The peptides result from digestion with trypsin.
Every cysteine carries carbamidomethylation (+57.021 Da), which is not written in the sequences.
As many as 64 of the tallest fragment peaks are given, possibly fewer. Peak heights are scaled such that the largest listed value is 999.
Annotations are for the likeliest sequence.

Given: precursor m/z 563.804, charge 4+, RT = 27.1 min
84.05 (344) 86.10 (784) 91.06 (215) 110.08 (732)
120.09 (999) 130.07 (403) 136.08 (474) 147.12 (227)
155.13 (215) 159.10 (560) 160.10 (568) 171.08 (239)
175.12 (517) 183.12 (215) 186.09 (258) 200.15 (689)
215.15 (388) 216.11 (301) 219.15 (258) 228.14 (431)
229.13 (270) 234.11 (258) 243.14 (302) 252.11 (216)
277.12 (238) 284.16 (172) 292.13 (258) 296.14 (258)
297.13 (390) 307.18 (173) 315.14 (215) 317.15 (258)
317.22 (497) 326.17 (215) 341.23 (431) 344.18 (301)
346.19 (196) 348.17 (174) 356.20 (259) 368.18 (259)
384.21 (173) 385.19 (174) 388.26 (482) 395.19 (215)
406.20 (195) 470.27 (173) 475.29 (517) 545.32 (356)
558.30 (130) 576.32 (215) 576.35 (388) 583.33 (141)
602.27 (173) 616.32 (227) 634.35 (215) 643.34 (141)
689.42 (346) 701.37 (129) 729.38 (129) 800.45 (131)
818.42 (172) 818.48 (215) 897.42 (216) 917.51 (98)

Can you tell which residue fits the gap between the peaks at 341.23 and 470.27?
The gap equals 129.04 and corresponds to glutamate (E), which has a residue mass of 129.04.

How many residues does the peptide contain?
20 residues.

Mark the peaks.
317.22 (y3+ +GLK), 388.26 (y4+ +A), 475.29 (y5+ +S), 576.35 (y6+ +T), 689.42 (y7+ +I), 818.48 (y8+ +E), 917.51 (y9+ +V), 228.14 (b2+ +NI), 341.23 (b3+ +L), 470.27 (b4+ +E), 583.33 (b5+ +L), 800.45 (y8-H2O+), 729.38 (b6-NH3+), 200.15 (a2+), 297.13 (internal NAE-H2O), 315.14 (internal NAE), 317.15 (internal TSAG), 348.17 (internal AEF)

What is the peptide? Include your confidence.
NILELYQNAEFVEITSAGLK 0.99